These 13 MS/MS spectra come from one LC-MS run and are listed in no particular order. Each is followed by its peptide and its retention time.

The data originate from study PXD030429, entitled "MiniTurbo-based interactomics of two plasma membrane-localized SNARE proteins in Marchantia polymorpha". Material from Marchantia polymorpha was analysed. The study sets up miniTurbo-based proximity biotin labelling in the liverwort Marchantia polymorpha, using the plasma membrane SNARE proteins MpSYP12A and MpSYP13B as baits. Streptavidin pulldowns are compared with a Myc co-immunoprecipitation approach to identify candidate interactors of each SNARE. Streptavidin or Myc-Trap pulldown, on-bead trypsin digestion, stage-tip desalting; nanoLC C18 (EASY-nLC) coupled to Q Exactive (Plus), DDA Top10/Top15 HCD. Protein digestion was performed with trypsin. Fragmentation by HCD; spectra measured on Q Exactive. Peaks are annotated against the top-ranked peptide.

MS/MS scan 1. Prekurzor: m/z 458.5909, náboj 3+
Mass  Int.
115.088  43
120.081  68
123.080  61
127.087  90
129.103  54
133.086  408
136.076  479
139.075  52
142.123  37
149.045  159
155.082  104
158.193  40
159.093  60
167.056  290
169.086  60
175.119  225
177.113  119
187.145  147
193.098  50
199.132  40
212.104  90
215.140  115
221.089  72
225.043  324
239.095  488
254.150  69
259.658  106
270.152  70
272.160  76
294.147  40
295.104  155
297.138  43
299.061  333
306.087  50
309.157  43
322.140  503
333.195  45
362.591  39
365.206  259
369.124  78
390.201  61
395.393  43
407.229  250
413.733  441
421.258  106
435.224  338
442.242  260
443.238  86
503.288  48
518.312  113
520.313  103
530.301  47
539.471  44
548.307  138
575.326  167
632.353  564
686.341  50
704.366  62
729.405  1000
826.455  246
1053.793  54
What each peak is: y1 +R 175.119; y3 +FV 421.258; y4 +P 518.312; y4^2+ 259.658; y5 +G 575.326; y6 +G 632.353; y7 +P 729.405; y7^2+ 365.206; y8 +P 826.455; y8^2+ 413.733; b2 +IT 215.140; b3 +G 272.160; b4 +Y 435.224; b5 +L 548.307; b3-18 254.150; b5-18 530.301; a2 187.145; a4 407.229; a5 520.313; int PG-28 127.087; int PG 155.082; int PGG 212.104; int PPGG 309.157; int TGY 322.140; imm(F) 120.081; imm(Y) 136.076
First choice: ITGYLPPGGPFVR
Probability: 99%
Retention time: 76.4 min

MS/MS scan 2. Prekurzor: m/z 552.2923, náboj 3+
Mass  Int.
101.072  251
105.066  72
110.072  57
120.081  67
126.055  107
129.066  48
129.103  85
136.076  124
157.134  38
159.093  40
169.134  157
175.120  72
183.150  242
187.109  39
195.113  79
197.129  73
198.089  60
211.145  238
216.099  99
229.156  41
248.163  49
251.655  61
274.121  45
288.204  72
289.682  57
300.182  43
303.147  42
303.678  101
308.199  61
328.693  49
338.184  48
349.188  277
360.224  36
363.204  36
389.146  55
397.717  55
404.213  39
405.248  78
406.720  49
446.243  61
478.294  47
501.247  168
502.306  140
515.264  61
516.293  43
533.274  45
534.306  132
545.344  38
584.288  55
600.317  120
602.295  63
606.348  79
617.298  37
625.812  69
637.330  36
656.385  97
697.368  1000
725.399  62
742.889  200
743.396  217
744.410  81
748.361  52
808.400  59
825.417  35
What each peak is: y2 +RY 338.184; y3 +Y 501.247; y4 +V 600.317; y5 +P 697.368; y5^2+ 349.188; y6 +Q 825.417; y11^2+ 625.812; b2 +LP 211.145; b3 +P 308.199; b4 +P 405.248; b5 +P 502.306; b7 +PG 656.385; y6-17 808.400; y11-17^2+ 617.298; b8-18 725.399; a2 183.150; int PV-28 169.134; int PP 195.113; int PV 197.129; int SQ-18 198.089; int SQ 216.099; int PPPPG 446.243; int PVYR 516.293; int PPPPGS 533.274; imm(Q) 101.072; imm(Y) 136.076
First choice: LPPPPPGSSQPVYRY
Probability: 98%
Retention time: 61.2 min

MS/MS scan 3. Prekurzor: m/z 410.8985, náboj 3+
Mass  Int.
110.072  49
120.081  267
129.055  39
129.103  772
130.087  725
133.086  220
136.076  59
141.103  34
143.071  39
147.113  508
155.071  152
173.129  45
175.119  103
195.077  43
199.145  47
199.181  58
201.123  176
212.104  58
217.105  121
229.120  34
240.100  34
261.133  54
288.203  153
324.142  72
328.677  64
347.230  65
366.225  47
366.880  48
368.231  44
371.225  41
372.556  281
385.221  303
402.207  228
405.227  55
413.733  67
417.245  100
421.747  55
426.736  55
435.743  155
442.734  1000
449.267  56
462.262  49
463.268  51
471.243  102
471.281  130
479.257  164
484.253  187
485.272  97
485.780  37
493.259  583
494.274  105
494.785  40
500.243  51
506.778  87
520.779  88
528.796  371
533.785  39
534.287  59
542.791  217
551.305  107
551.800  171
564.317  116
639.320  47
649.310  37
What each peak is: y1 +K 147.113; y3 +TV 347.230; y4 +D 462.262; y6^2+ +RI 366.225; y9^3+ +LRD 372.556; b2 +DL 229.120; b3 +R 385.221; b4 +D 500.243; b5^2+ +R 328.677; b7^2+ +ID 442.734; b8^2+ +T 493.259; b9^2+ +V 542.791; y1-18 129.103; y1-17 130.087; b5-17 639.320; b8-18^2+ 484.253; b9-18^2+ 533.785; a2 201.123; precursor-17^3+ 405.227
First choice: DLRDRIDTVK
Probability: 99%
Retention time: 38.7 min

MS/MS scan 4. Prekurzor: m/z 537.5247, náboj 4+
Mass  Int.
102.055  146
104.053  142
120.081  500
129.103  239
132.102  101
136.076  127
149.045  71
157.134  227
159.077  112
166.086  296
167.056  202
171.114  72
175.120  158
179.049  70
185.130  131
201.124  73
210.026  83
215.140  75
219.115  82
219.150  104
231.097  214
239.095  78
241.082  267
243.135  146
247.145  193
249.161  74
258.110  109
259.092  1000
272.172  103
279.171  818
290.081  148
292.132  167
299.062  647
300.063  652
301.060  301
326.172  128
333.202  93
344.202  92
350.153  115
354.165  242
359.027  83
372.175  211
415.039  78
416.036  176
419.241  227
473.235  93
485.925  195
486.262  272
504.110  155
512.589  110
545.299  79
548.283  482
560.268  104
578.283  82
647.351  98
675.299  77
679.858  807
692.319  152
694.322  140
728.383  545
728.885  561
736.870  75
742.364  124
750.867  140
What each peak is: y1 +R 175.120; y2 +P 272.172; y3 +F 419.241; y4 +E 548.283; y5 +V 647.351; y11^2+ 679.858; y12^2+ +P 728.383; y12^3+ 485.925; b6 578.283; b7 +N 692.319; b13^2+ 694.322; b14^2+ +L 750.867; b5-18 473.235; b6-18 560.268; b7-17 675.299; b14-17^2+ 742.364; imm(E) 102.055; imm(F) 120.081; y12^3+ M+1 486.262; y12^2+ M+1 728.885
First choice: KSTSSSNPPERESLVEFPR
Probability: 99%
Retention time: 51.5 min

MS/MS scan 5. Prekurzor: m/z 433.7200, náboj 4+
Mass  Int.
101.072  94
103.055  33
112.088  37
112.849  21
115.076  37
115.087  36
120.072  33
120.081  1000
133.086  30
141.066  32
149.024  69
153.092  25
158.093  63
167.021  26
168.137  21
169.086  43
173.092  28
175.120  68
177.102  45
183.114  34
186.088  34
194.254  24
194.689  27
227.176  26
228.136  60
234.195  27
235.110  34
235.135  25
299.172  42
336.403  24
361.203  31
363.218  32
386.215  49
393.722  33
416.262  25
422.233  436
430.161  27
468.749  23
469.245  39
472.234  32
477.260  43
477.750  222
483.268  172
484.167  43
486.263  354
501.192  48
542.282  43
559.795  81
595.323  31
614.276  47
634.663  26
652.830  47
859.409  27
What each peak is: y1 +R 175.120; y4 +GPG 386.215; y5 +P 483.268; y7^2+ +FR 393.722; y8^2+ +G 422.233; y9^2+ +Q 486.263; y10^2+ +F 559.795; y11^2+ +A 595.323; y12^2+ +D 652.830; b2 +IN 228.136; b3 +A 299.172; b6 +EDA 614.276; y1-17 158.093; y9-17^2+ 477.750; int NA 186.088; int NAED 430.161; imm(Q) 101.072; imm(R-17) 112.088; imm(F) 120.081
First choice: INAEDAFQGFRPGPGR
Probability: 99%
Retention time: 70.1 min

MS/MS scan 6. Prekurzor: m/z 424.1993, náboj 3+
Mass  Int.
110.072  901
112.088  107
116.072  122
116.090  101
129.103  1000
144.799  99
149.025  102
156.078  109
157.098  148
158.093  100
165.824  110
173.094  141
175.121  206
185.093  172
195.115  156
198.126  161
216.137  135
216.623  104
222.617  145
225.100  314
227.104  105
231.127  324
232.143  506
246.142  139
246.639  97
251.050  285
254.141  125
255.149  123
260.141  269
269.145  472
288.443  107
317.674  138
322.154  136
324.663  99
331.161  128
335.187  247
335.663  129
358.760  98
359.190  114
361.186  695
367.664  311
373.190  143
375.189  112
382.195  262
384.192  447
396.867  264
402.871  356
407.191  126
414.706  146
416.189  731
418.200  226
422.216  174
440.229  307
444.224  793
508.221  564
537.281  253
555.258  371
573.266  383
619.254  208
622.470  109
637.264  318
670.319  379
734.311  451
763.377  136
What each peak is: y1 +R 175.121; y2 +G 232.143; y3 +E 361.186; y4 +M[Oxidation] 508.221; y5 +E 637.264; y6 +P 734.311; y6^2+ 367.664; y7^2+ +P 416.189; b2 +SK 216.137; b4 +HS 440.229; b5 +P 537.281; b5^2+ 269.145; b6^2+ +P 317.674; b7 +E 763.377; b7^2+ 382.195; y1-17 158.093; y4-64 444.224; y5-64 573.266; y5-18 619.254; y6-64 670.319; y6-64^2+ 335.663; y7-64^2+ 384.192; y7-18^2+ 407.191; b2-18 198.126; b3-18 335.187; b4-18 422.216; b5-18^2+ 260.141; b7-18^2+ 373.190; precursor-64^3+ 402.871; precursor-18^3+ 418.200; int SP-28 157.098; int SP 185.093; int PP 195.115; int HS 225.100; int PE 227.104; int HSP 322.154; imm(H) 110.072; imm(R-17) 112.088
First choice: SKHSPPEM[Oxidation]EGR
Probability: 98%
Retention time: 4.9 min

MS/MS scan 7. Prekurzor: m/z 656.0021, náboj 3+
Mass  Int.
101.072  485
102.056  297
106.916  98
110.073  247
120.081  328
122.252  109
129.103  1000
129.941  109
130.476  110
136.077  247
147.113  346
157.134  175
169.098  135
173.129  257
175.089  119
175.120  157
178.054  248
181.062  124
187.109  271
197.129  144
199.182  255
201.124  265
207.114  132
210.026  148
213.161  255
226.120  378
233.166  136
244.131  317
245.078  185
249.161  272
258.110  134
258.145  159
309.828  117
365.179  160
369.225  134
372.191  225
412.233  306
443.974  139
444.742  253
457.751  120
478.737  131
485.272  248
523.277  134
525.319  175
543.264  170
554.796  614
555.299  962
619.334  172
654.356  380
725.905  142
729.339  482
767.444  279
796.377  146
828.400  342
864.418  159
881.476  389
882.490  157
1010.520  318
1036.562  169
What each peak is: y1 +K 147.113; y3 +HQ 412.233; y4 +I 525.319; y5 +E 654.356; y6 +L 767.444; y7 +N 881.476; y8 +E 1010.520; y10^2+ +VQ 619.334; b2 +DK 244.131; b3 +Q 372.191; b4 +I 485.272; b6 +ED 729.339; b6^2+ 365.179; b7 +V 828.400; b8^2+ +Q 478.737; b9^2+ +E 543.264; y1-18 129.103; y2-17 258.145; b2-18 226.120; imm(Q) 101.072; imm(E) 102.056; imm(H) 110.073
First choice: DKQIEDVQENLEIHQK
Probability: 99%
Retention time: 52.4 min

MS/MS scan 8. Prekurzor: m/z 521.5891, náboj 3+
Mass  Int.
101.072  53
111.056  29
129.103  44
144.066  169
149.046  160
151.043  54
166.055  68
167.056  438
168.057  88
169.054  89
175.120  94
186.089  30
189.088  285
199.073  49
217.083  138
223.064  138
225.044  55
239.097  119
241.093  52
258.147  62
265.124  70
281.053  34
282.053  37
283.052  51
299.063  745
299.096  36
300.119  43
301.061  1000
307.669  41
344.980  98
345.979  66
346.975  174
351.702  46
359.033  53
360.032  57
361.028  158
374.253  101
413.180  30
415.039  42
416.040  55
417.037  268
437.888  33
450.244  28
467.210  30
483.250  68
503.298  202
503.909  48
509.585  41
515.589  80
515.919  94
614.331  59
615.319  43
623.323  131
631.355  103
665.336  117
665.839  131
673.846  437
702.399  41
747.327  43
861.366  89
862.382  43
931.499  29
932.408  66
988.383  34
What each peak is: y1 +R 175.120; y3 +AK 374.253; y4 +E 503.298; y5 +Q 631.355; y6 +A 702.399; y6^2+ 351.702; y11^2+ 623.323; y12^2+ +T 673.846; y13^3+ +T 483.250; b2 +DT 217.083; b7 747.327; b8 +N 861.366; b9 +A 932.408; y5-17 614.331; y5-17^2+ 307.669; y12-17^2+ 665.336; b2-18 199.073; b3-18 300.119; a2 189.088; precursor-18^3+ 515.589; precursor-17^3+ 515.919; imm(Q) 101.072; y12-17^2+ M+1 665.839
First choice: DTTGRSENAQEAKR
Probability: 99%
Retention time: 5.3 min

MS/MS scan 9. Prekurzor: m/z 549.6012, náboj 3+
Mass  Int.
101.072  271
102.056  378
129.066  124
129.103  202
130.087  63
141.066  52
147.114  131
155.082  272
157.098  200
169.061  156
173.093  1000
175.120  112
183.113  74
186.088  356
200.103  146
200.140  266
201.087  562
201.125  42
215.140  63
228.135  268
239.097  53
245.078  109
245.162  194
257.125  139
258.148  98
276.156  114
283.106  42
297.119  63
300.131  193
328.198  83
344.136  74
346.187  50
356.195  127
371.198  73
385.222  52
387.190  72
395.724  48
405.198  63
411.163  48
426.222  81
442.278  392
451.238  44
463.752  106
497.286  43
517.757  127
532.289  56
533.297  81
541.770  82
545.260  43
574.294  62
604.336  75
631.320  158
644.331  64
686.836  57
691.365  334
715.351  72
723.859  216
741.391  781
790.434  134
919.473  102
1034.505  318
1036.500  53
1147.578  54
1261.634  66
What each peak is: y1 +K 147.114; y2 +E 276.156; y3 +E 405.198; y4 +K 533.297; y5 +A 604.336; y6 +S 691.365; y6^2+ 346.187; y7 +V 790.434; y7^2+ 395.724; y8 +E 919.473; y9 +D 1034.505; y9^2+ 517.757; y10 +I 1147.578; y10^2+ 574.294; y11 +N 1261.634; y11^2+ 631.320; y13^2+ +GQ 723.859; b2 +AE 201.087; y1-18 129.103; y1-17 130.087; y2-18 258.148; y3-18 387.190; y8-18^2+ 451.238; y12-17^2+ 686.836; y13-17^2+ 715.351; a2 173.093; int GQ 186.088; int AK 200.140; int NI 228.135; int DE 245.078; int GQN 300.131; int QNI 356.195; imm(Q) 101.072; imm(E) 102.056
First choice: AEGQNIDEVSAKEEK
Probability: 99%
Retention time: 27.0 min

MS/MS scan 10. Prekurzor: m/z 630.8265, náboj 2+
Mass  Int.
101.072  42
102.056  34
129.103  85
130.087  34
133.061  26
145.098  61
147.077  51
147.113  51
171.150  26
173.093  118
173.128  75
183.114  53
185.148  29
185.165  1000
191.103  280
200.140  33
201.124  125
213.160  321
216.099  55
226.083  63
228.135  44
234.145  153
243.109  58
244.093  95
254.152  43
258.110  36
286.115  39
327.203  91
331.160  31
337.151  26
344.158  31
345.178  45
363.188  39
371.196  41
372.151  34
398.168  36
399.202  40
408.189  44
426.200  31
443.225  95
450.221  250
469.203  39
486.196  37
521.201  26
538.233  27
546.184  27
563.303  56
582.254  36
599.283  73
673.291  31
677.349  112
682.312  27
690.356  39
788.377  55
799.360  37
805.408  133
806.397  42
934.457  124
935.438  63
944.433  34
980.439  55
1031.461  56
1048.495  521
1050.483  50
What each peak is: y1 +K 147.113; y2 +S 234.145; y3 +E 363.188; y4 +S 450.221; y5 +I 563.303; y6 +N 677.349; y7 +Q 805.408; y8 +E 934.457; y9 +N 1048.495; b2 +VI 213.160; b3 +N 327.203; y1-18 129.103; y1-17 130.087; y3-18 345.178; y7-17 788.377; y9-17 1031.461; a2 185.165; int IS-28 173.128; int IS-18 183.114; int IN-28 200.140; int IS 201.124; int NE-28 216.099; int NE-18 226.083; int IN 228.135; int QN 243.109; int NE 244.093; int EQ 258.110; int NEQ 372.151; int QNIS 443.225; int NEQN 486.196; imm(Q) 101.072; imm(E) 102.056
First choice: VINEQNISESK
Probability: 99%
Retention time: 30.3 min

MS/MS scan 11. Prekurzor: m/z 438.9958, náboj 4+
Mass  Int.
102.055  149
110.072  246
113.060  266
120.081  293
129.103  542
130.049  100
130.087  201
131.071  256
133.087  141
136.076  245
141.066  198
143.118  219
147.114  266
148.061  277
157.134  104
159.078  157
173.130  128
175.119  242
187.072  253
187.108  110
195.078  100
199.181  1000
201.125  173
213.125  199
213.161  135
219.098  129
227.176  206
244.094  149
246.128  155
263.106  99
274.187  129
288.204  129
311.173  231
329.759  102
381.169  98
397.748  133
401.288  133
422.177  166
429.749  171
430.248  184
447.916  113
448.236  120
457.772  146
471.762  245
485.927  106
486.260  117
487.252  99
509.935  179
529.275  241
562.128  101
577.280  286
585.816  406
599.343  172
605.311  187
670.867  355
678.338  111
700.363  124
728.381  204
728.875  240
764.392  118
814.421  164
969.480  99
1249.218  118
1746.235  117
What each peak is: y1 +K 147.114; y4 +PNE 487.252; y6 +GR 700.363; y7 +N 814.421; y8^2+ +K 471.762; y9^2+ +D 529.275; y10^2+ +L 585.816; y12^2+ +GL 670.867; y13^2+ +D 728.381; y13^3+ 485.927; b2 +LI 227.176; y1-18 129.103; y1-17 130.087; a2 199.181; int ADG 244.094; imm(E) 102.055; y13^3+ M+1 486.260
First choice: LIADGLLDKNGRPNEK
Probability: 99%
Retention time: 50.7 min

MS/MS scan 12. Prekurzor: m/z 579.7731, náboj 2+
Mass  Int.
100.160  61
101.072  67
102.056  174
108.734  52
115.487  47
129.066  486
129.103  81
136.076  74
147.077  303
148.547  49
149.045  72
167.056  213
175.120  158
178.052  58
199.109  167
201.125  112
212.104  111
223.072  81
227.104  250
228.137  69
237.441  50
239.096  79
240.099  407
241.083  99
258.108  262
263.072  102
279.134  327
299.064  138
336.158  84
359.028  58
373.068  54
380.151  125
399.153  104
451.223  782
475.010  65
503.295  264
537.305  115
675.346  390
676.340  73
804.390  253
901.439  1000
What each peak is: y1 +R 175.120; y5 503.295; y7 +GD 675.346; y8 +E 804.390; y9 +P 901.439; y9^2+ 451.223; b2 +EQ 258.108; b2-18 240.099; b2-17 241.083; a1 102.056; int GA 129.066; int PE-28 199.109; int TV 201.125; int PE 227.104; int PEGD 399.153; imm(Q) 101.072
First choice: EQPEGDGATVR
Probability: 99%
Retention time: 14.6 min

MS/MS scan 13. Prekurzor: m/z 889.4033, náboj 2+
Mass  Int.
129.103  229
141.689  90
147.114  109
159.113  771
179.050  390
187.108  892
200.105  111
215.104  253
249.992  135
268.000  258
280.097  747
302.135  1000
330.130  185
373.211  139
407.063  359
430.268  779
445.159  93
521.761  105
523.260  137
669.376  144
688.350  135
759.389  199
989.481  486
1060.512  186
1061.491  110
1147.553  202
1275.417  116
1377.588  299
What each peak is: y1 +K 147.114; y4 +PSV 430.268; y6 +EE 688.350; y7 +A 759.389; y9 +TE 989.481; y10 +A 1060.512; y11 +S 1147.553; y13 +DD 1377.588; b2 +SV 187.108; b3 +D 302.135; y1-18 129.103; y10-18^2+ 521.761; a2 159.113; int VD 215.104; int DVD 330.130; int DVDD 445.159
First choice: SVDVDDSATEAEEPSVK
Probability: 99%
Retention time: 45.8 min